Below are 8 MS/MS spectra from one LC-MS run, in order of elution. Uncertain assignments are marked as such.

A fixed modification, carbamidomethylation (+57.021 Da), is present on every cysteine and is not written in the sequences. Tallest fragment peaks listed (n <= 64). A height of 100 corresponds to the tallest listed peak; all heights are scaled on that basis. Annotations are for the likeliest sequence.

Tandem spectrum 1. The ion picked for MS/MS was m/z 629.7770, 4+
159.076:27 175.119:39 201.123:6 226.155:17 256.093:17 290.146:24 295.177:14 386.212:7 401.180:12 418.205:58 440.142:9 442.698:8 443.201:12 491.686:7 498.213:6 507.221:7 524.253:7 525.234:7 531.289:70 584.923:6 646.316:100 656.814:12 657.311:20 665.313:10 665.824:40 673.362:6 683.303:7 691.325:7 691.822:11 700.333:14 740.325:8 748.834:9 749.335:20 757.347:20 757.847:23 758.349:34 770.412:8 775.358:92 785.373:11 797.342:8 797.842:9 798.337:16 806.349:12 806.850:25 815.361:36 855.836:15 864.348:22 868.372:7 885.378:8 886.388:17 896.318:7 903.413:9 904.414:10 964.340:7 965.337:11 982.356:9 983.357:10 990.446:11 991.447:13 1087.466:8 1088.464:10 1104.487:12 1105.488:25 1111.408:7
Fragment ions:
| m/z | ion |
|---|---|
| 175.119 | y(1) |
| 885.378 | y(7) |
| 443.201 | y(7)++ |
| 507.221 | y(9)++ |
| 159.076 | b(2) |
| 868.372 | y(7)-NH3 |
| 498.213 | y(9)-H2O++ |
| 864.348 | b(8)-NH3 |
Match: ASGMFMQQMTTAAFGAT(ph)PTSLMR (outside chance); else ASGMFMQQMTTAAFGATPTS(ph)LMR (outside chance)
Positional isomers that this scan does not fully resolve.

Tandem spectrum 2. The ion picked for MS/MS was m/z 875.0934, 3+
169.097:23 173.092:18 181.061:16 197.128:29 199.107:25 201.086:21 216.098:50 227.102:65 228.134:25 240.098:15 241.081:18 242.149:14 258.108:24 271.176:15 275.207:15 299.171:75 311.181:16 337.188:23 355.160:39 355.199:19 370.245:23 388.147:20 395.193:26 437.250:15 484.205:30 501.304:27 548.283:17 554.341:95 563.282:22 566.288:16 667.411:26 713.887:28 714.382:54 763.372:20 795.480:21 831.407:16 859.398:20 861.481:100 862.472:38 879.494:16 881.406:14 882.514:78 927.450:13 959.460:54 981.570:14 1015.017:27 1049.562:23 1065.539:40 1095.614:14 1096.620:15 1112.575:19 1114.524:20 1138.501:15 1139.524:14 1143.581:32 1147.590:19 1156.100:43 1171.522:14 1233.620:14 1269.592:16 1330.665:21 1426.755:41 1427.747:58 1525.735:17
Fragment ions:
| m/z | ion |
|---|---|
| 554.341 | y(5) |
| 795.480 | y(7) |
| 882.514 | y(8) |
| 981.570 | y(9) |
| 1095.614 | y(10) |
| 216.098 | b(2) |
| 1096.620 | y(10) iso1 |
Match: SQSGS(ph)PVRYQQETNVSQLPGRPK (uncertain); else SQS(ph)GSPVRYQQETNVSQLPGRPK (outside chance); else SQSGSPVRY(ph)QQETNVSQLPGRPK (outside chance); else SQSGSPVRYQQET(ph)NVSQLPGRPK (outside chance)
Positional isomers that this scan does not fully resolve.
From protein: Protein TANC2 (Tanc2, A2A690)
Species: Mus musculus

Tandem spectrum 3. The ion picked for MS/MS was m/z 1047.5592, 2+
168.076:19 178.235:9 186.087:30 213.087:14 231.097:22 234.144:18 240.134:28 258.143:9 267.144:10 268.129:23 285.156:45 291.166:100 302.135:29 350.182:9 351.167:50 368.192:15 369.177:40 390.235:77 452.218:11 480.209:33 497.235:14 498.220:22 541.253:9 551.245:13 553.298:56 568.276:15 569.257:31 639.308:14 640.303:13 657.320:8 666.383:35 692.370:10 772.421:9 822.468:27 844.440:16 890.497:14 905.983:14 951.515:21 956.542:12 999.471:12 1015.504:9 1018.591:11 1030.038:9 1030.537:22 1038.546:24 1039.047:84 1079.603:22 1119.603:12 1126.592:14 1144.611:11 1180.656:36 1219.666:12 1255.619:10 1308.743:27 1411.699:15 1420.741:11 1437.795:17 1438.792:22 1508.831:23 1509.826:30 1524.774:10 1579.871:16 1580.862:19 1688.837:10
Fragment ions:
| m/z | ion |
|---|---|
| 234.144 | y(2) |
| 291.166 | y(3) |
| 390.235 | y(4) |
| 553.298 | y(5) |
| 666.383 | y(6) |
| 822.468 | y(8) |
| 951.515 | y(9) |
| 1079.603 | y(10) |
| 1180.656 | y(11) |
| 1308.743 | y(12) |
| 1437.795 | y(13) |
| 1508.831 | y(14) |
| 1579.871 | y(15) |
| 186.087 | b(2) |
| 285.156 | b(3) |
| 657.320 | b(7) |
| 1015.504 | b(10) |
| 168.076 | b(2)-H2O |
| 267.144 | b(3)-H2O |
| 268.129 | b(3)-NH3 |
| 368.192 | b(4)-H2O |
| 369.177 | b(4)-NH3 |
| 497.235 | b(5)-H2O |
| 498.220 | b(5)-NH3 |
| 568.276 | b(6)-H2O |
| 569.257 | b(6)-NH3 |
| 639.308 | b(7)-H2O |
| 1255.619 | b(12)-NH3 |
| 1411.699 | b(14)-NH3 |
| 1038.546 | parent-H2O++ |
| 1039.047 | parent-NH3++ |
| 213.087 | int(TE-H2O) |
| 231.097 | int(TE) |
| 240.134 | int(EK-H2O) |
| 258.143 | int(EK) |
| 302.135 | int(TEA) |
| 1438.792 | y(13) iso1 |
| 1509.826 | y(14) iso1 |
| 1580.862 | y(15) iso1 |
Match: QGVTEAAEKTKEGVLYVGSK (secure)
Precursor error: +1.6 ppm
Share of listed intensity explained: 75%
From protein: Beta-synuclein (Sncb, Q91ZZ3)
Species: Mus musculus

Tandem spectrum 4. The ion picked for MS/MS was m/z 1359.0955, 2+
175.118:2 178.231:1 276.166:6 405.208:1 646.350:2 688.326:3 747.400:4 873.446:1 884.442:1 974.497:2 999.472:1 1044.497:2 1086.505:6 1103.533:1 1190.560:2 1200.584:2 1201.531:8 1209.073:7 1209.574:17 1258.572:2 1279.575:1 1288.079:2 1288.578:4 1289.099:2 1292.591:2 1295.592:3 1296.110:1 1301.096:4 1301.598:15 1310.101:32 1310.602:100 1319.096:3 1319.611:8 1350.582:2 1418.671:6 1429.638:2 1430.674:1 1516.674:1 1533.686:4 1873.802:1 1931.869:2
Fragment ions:
| m/z | ion |
|---|---|
| 175.118 | y(1) |
| 276.166 | y(2) |
| 405.208 | y(3) |
| 646.350 | y(6) |
| 747.400 | y(7) |
| 688.326 | b(6) |
| 1086.505 | b(10) |
| 1201.531 | b(11) |
| 1429.638 | b(13) |
| 1516.674 | b(14) |
| 873.446 | y(9)-H3PO4 |
| 974.497 | y(10)-H3PO4 |
| 1103.533 | y(11)-H3PO4 |
| 1190.560 | y(12)-H3PO4 |
| 1319.611 | y(13)-H3PO4 |
| 1418.671 | y(14)-H3PO4 |
| 1931.869 | y(19)-H3PO4 |
| 1044.497 | y(20)-H3PO4++ |
| 1209.073 | y(23)-H3PO4++ |
| 1310.101 | parent-H3PO4++ |
| 1350.582 | parent-NH3++ |
| 1209.574 | y(23)-H3PO4++ iso1 |
Match: SDISERPSVDDVESETGS(ph)TGALETR (favoured); else SDISERPSVDDVESET(ph)GSTGALETR (outside chance)
Positional isomers that this scan does not fully resolve.

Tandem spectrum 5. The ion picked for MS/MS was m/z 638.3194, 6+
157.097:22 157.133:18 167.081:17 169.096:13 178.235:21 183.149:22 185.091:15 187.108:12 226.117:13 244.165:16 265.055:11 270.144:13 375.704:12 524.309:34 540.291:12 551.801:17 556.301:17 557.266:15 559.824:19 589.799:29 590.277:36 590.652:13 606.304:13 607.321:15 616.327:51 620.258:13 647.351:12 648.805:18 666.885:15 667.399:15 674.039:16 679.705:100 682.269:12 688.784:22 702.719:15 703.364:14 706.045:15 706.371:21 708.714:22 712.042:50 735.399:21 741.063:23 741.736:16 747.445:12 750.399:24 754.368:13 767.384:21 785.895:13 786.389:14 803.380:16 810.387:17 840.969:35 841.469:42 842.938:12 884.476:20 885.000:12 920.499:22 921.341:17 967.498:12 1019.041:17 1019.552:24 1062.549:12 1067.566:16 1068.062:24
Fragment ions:
| m/z | ion |
|---|---|
| 524.309 | y(10)++ |
| 559.824 | y(11)++ |
| 666.885 | y(13)++ |
| 840.969 | y(16)++ |
| 884.476 | y(17)++ |
| 647.351 | y(19)+++ |
| 1019.041 | y(20)++ |
| 679.705 | y(20)+++ |
| 1062.549 | y(21)++ |
| 708.714 | y(21)+++ |
| 741.063 | y(22)+++ |
| 648.805 | b(12)-H3PO4++ |
| 688.784 | b(12)-H2O++ |
| 157.133 | a(2) |
| 270.144 | int(PTA) |
| 841.469 | y(16)++ iso1 |
Match: IAKTPS(ph)PPEEPS(ph)PLPSPTASPNHTLAPASPAPVRPR (outside chance); else IAKT(ph)PS(ph)PPEEPSPLPSPTASPNHTLAPASPAPVRPR (outside chance); else IAKTPS(ph)PPEEPSPLPS(ph)PTASPNHTLAPASPAPVRPR (outside chance); else IAKT(ph)PSPPEEPS(ph)PLPSPTASPNHTLAPASPAPVRPR (outside chance)
Positional isomers that this scan does not fully resolve.

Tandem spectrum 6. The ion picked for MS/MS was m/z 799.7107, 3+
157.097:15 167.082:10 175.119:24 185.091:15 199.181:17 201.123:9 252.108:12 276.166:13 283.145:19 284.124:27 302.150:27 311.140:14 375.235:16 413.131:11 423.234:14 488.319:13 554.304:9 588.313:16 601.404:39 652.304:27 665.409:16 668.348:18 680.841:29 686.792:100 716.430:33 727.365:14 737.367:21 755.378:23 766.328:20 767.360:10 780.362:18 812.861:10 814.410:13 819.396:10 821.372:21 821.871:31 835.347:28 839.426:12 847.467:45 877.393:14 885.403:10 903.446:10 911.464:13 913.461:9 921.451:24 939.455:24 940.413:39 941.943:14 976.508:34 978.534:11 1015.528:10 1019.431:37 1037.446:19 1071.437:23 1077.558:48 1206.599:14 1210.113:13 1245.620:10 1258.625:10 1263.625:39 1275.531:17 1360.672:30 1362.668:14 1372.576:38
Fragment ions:
| m/z | ion |
|---|---|
| 175.119 | y(1) |
| 276.166 | y(2) |
| 375.235 | y(3) |
| 488.319 | y(4) |
| 601.404 | y(5) |
| 716.430 | y(6) |
| 847.467 | y(7) |
| 976.508 | y(8) |
| 1077.558 | y(9) |
| 1206.599 | y(10) |
| 1263.625 | y(11) |
| 1360.672 | y(12) |
| 680.841 | y(12)++ |
| 766.328 | b(6) |
| 1037.446 | b(9) |
| 1245.620 | y(11)-H2O |
| 921.451 | y(17)-NH3++ |
| 554.304 | b(5)-H3PO4 |
| 668.348 | b(6)-H3PO4 |
| 755.378 | b(7)-H3PO4 |
| 835.347 | b(7)-H2O |
| 939.455 | b(9)-H3PO4 |
| 1019.431 | b(9)-H2O |
| 157.097 | int(SP-CO) |
| 167.082 | int(SP-H2O) |
| 185.091 | int(SP) |
| 201.123 | int(VT) |
| 284.124 | int(PGE) |
Match: SRQS(ph)LNSPSPGETEMDLLVTR (favoured); else S(ph)RQSLNSPSPGETEMDLLVTR (outside chance)
Positional isomers that this scan does not fully resolve.
Likely interfering peptide: IIPGFMCQGGDFTR (2+, m/z 799.88): y(3) 423.234, y(6) 652.304, y(7) 780.362, y(9) 1071.437, y(12) 1372.576

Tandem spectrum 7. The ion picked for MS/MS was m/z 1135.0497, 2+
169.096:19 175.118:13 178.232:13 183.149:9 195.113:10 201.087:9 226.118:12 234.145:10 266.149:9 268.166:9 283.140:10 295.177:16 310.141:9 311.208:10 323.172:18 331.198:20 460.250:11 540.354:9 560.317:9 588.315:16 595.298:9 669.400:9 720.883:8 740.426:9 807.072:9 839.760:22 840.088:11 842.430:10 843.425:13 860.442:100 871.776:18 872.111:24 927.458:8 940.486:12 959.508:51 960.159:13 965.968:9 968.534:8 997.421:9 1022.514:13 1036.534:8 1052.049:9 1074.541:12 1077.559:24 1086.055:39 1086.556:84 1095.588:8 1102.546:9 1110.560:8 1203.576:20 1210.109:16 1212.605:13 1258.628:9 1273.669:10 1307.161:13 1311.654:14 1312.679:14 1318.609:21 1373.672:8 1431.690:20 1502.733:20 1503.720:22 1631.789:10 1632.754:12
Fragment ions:
| m/z | ion |
|---|---|
| 175.118 | y(1) |
| 595.298 | y(4) |
| 860.442 | y(7) |
| 959.508 | y(8) |
| 1074.541 | y(9) |
| 1203.576 | y(10) |
| 1318.609 | y(11) |
| 1431.690 | y(12) |
| 1502.733 | y(13) |
| 1631.789 | y(14) |
| 842.430 | y(7)-H2O |
| 843.425 | y(7)-NH3 |
| 311.208 | b(3)-H3PO4 |
| 540.354 | b(5)-H3PO4 |
| 669.400 | b(6)-H3PO4 |
| 740.426 | b(7)-H3PO4 |
| 968.534 | b(9)-H3PO4 |
| 1212.605 | b(11)-H3PO4 |
| 1086.055 | parent-H3PO4++ |
| 266.149 | int(PPA) |
| 1086.556 | parent-H3PO4++ iso1 |
Match: KLS(ph)TKEALDEDVPPASFWR (favoured); else KLST(ph)KEALDEDVPPASFWR (outside chance)
Positional isomers that this scan does not fully resolve.
From protein: ATP-dependent translocase ABCB1 (Abcb1a, P21447)
Species: Mus musculus

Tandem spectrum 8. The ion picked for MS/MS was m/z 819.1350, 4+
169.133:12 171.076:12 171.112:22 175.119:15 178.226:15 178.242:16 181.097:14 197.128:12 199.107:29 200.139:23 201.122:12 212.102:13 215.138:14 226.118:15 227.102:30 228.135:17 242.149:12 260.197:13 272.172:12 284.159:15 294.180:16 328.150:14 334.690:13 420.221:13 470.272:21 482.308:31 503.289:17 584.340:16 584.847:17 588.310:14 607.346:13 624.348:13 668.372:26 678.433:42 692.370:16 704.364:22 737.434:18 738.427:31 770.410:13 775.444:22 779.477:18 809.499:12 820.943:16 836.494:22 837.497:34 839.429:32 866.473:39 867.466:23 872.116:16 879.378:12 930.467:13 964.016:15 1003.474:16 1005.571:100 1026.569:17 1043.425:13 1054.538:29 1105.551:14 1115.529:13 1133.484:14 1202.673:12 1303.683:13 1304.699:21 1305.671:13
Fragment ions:
| m/z | ion |
|---|---|
| 175.119 | y(1) |
| 470.272 | y(4) |
| 668.372 | y(6) |
| 334.690 | y(6)++ |
| 866.473 | y(8) |
| 692.370 | y(14)-NH3++ |
Match: S(ph)PGAFDMSGVGGSLAESVGSPPPAATPTPTPPTR (uncertain); else SPGAFDMS(ph)GVGGSLAESVGSPPPAATPTPTPPTR (outside chance); else SPGAFDMSGVGGSLAESVGS(ph)PPPAATPTPTPPTR (outside chance)
Positional isomers that this scan does not fully resolve.

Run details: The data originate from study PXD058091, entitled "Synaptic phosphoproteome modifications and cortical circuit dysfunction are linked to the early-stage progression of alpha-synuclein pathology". The origin of the sample is Mus musculus. Experimental condition: strain: C57; material: sensorimotor cortex homogenate; treatment: alpha-synuclein preformed fibrils; time: 3 months post-injection; extract: phosphopeptide enrichment (PolyMAC). Digestion protease: trypsin. Run on Orbitrap Fusion Lumos, fragmented with HCD.